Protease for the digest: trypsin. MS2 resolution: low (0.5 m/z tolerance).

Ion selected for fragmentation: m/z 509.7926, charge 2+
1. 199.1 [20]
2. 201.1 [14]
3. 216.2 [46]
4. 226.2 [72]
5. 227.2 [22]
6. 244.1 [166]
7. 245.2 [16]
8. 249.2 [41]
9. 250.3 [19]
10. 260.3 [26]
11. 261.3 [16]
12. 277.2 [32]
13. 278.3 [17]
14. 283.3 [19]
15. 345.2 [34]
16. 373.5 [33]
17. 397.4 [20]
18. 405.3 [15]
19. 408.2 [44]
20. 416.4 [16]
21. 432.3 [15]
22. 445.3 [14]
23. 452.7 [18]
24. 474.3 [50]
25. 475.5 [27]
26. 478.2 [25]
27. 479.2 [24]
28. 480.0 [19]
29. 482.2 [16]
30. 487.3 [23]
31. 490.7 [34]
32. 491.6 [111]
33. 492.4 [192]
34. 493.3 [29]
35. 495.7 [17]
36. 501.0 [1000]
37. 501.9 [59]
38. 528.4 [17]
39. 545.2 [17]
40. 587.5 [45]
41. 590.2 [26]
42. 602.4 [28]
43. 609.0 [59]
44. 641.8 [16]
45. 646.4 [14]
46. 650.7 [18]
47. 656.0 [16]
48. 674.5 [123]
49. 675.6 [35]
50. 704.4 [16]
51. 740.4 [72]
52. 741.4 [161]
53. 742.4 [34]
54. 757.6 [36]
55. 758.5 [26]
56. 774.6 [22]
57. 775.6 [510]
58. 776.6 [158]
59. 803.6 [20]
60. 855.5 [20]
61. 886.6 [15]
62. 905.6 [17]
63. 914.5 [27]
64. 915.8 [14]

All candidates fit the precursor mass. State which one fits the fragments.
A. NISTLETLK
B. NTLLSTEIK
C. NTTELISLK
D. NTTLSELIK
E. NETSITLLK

The peptide is NETSITLLK (E).

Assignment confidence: firm
Assigned peaks: 501.0 prec-H2O 2+, 775.6 y7, 244.1 b2, 741.4 b7-H2O, 776.6 y7 M+1, 674.5 y6, 226.2 b2-H2O, 474.3 y4, 216.2 a2, 587.5 y5, 757.6 y7-H2O, 675.6 y6 M+1, 345.2 b3, 260.3 y2